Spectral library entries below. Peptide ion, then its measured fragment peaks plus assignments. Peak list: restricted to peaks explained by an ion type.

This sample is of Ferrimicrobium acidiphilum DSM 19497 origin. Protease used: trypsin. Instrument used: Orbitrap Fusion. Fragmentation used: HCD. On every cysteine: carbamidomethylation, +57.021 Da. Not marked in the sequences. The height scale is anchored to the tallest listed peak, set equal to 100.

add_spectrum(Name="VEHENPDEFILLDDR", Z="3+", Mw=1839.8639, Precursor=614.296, ms2=[(175.120,10,"y1+"),(290.145,29,"y2+"),(405.176,21,"y3+"),(518.258,50,"y4+"),(609.258,17,"b5+"),(631.343,100,"y5+"),(744.428,25,"y6+"),(950.384,56,"b8+"),(1097.454,53,"b9+"),(1210.544,23,"b10+")])
Assignment confidence: high